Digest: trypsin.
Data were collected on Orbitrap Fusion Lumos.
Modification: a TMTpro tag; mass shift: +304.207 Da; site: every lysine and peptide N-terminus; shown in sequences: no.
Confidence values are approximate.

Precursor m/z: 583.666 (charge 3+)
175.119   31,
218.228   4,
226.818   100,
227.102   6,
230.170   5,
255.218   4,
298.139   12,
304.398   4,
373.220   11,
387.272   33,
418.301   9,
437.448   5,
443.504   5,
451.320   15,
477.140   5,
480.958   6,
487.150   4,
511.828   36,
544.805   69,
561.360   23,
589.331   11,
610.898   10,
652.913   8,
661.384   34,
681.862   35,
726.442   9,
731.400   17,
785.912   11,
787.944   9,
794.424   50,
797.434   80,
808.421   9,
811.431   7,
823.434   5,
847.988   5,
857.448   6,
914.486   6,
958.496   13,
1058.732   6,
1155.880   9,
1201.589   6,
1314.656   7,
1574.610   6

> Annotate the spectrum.
  175.119 y1 +R
  387.272 y3 +VL
  589.331 y5 +SD
  373.220 y6^2+ +R
  544.805 y9^2+ +LTE
  418.301 b1 +I
  661.384 b3 +QD
  681.862 b9^2+
  731.400 b10^2+ +V
  787.944 b11^2+ +L
  857.448 y7-17
  958.496 y8-17
  1314.656 y11-17

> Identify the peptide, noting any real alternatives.
  IQDLTERSDVLR: 0.99

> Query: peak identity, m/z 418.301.
The ion b1 gives the peak at m/z 418.301; it corresponds to the first residue (I), charge 1+.

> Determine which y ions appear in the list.
y1, y3, y5, y6 and y9.

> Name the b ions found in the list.
b1, b3, b9, b10 and b11.